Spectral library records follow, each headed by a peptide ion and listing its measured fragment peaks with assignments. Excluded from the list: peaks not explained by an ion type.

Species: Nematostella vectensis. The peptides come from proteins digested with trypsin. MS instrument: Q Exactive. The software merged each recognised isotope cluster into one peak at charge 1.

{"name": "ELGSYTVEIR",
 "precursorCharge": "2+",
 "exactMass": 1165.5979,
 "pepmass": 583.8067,
 "mz": [84.04, 86.10, 102.06, 117.07, 136.08, 145.06, 158.09, 173.13, 175.12, 201.12, 215.14, 223.11, 225.12, 243.13, 251.10, 288.20, 369.18, 417.25, 516.31, 617.36, 780.43, 849.45, 867.45, 924.48],
 "I": [15, 100, 10, 19, 87, 8, 7, 77, 34, 21, 73, 8, 29, 10, 7, 31, 18, 20, 25, 60, 39, 8, 11, 68],
 "annotation": ["immonium E-H2O", "immonium L/I", "a(1)+", "int(GS-CO)", "immonium Y", "int(GS)", "y(1)-NH3+", "int(TV-CO)", "y(1)+", "int(TV)", "a(2)+", "int(SY-CO)", "b(2)-H2O+", "b(2)+", "int(SY)", "y(2)+", "b(4)-H2O+", "y(3)+", "y(4)+", "y(5)+", "y(6)+", "y(7)-H2O+", "y(7)+", "y(8)+"]}
Confidence: 99%

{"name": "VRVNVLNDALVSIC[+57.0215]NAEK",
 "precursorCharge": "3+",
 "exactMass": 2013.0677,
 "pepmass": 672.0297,
 "mz": [147.11, 173.13, 185.16, 187.11, 201.12, 213.16, 228.13, 230.08, 258.14, 275.08, 276.15, 301.11, 343.16, 346.12, 347.19, 398.25, 461.24, 469.29, 475.16, 540.36, 568.36, 604.24, 621.27, 681.44, 734.35, 795.48, 821.38, 893.49, 902.44, 910.51, 920.45, 964.52, 981.55, 1033.53, 1066.64, 1094.63, 1193.70],
 "I": [5, 7, 6, 3, 3, 3, 3, 9, 4, 5, 3, 4, 6, 4, 5, 3, 9, 7, 3, 6, 31, 3, 34, 23, 26, 4, 100, 5, 4, 82, 54, 5, 92, 18, 17, 45, 4],
 "annotation": ["y(1)+", "int(SI-CO)", "int(VL-CO)", "int(VS)", "int(SI)", "int(VL)", "int(LN)", "int(ND)", "y(2)-H2O+", "int(C[+57.0215]N)", "y(2)+", "int(NDA)", "int(LND)", "int(C[+57.0215]NA)", "y(3)+", "b(7)++", "y(4)+", "b(4)+", "int(C[+57.0215]NAE)", "a(5)+", "b(5)+", "y(5)-NH3+", "y(5)+", "b(6)+", "y(6)+", "b(7)+", "y(7)+", "b(8)-NH3+", "y(8)-H2O+", "b(8)+", "y(8)+", "b(9)-NH3+", "b(9)+", "y(9)+", "a(10)+", "b(10)+", "b(11)+"]}
Confidence: 99%